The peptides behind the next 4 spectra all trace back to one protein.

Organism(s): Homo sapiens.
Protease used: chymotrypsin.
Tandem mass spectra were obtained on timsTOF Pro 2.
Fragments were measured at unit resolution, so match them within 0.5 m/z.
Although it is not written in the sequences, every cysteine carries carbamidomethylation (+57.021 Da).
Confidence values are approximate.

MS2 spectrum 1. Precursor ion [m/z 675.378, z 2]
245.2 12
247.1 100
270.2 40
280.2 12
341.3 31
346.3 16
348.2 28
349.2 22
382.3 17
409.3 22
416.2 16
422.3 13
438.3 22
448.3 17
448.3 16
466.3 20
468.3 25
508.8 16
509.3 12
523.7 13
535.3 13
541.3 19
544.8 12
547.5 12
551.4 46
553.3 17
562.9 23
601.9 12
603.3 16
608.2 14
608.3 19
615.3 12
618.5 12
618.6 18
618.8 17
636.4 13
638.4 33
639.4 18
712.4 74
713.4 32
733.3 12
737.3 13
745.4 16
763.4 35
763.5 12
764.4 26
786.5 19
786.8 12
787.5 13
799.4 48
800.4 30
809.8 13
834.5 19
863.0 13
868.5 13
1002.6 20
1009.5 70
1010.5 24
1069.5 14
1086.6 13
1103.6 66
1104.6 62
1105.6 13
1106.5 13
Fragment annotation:
- y2, 247.1
- b3, 270.2
- b4, 341.3
- y3, 348.2
- b5, 438.3
- b6, 551.4
- y6, 615.3
- b7, 638.4
- b7+i, 639.4
- y7, 712.4
- y7+i, 713.4
- y8, 799.4
- y8+i, 800.4
- b11, 1002.6
- y10, 1009.5
- y10+i, 1010.5
- b12, 1103.6
Proposed peptides:
* GLVAPISPGPLTPM | near certain

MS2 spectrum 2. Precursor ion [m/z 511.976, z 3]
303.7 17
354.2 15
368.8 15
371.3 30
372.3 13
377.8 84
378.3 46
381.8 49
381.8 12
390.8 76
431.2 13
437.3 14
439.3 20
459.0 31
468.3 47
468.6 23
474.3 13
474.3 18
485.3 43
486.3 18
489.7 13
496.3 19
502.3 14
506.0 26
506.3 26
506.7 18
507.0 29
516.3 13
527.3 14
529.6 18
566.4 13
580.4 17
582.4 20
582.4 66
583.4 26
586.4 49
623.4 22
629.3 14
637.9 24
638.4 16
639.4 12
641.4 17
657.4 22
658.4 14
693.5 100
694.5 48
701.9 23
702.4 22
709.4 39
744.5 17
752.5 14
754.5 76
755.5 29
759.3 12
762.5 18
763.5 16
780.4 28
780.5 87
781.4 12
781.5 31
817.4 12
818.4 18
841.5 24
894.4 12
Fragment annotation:
- b3-NH3, 354.2
- b3, 371.3
- y7(2+), 377.8
- b7-H2O(2+), 381.8
- b7(2+), 390.8
- b8(2+), 439.3
- b4, 468.3
- y4, 485.3
- y4+i, 486.3
- precursor-H2O(3+), 506.3
- y11(2+), 582.4
- y5, 586.4
- b12(2+), 637.9
- y6, 657.4
- b6, 693.5
- b6+i, 694.5
- b13(2+) or y13-H2O(2+), 701.9
- y7, 754.5
- y7+i, 755.5
- b7-H2O, 762.5
- b7, 780.5
- b7+i, 781.4
- y8, 841.5
Proposed peptides:
* IRTPPKSPATPKQL | near certain

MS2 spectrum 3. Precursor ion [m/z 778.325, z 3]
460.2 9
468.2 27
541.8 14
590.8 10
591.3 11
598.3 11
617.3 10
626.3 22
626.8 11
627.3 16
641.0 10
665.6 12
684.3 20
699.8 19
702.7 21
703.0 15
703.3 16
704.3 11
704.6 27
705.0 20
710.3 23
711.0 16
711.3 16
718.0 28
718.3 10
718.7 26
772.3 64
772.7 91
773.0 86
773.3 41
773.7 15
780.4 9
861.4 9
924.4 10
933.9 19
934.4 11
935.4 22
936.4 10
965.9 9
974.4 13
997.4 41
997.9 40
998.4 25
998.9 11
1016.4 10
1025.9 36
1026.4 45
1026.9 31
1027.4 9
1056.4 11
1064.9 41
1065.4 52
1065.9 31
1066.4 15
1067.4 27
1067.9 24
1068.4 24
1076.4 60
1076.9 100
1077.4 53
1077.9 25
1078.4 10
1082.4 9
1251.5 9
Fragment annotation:
- y4, 468.2
- y10(2+), 541.8
- b10(2+), 590.8
- b11(2+), 626.3
- b12(2+), 699.8
- precursor-H2O(3+), 772.7
- b15(2+) or y8-NH3, 861.4
- y9, 935.4
- y9+i, 936.4
- b18(2+), 997.4
- y18(2+), 1016.4
- b19(2+), 1026.4
- y19(2+), 1065.4
- b20(2+), 1076.9
- y10, 1082.4
- b11, 1251.5
Proposed peptides:
* GFPYREDEEGAFGEHGSQGTY | near certain

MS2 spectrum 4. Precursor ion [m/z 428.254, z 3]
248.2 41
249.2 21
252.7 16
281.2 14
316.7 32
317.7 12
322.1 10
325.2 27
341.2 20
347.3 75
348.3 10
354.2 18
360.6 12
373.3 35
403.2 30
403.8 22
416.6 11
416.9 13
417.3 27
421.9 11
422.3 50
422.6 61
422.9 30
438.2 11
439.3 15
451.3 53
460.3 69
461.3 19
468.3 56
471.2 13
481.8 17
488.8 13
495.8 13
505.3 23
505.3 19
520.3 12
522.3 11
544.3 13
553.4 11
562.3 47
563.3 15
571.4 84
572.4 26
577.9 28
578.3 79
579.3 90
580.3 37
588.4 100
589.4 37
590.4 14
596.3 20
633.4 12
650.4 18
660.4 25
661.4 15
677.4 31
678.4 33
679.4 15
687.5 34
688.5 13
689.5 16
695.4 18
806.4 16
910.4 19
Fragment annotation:
- y2, 248.2
- y3, 347.3
- b3, 354.2
- b8-H2O(2+), 403.2
- precursor-H2O(3+), 422.6
- b5-NH3, 451.3
- y4, 460.3
- y4+i, 461.3
- b5, 468.3
- y11(2+), 577.9
- y5, 588.4
- y5+i, 589.4
- b6, 596.3
- y6, 687.5
- y6+i, 688.5
- b7, 695.4
Proposed peptides:
* QPKGGQVQIVTK | near certain

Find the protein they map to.
Microtubule-associated protein 2 (MAP2, P11137).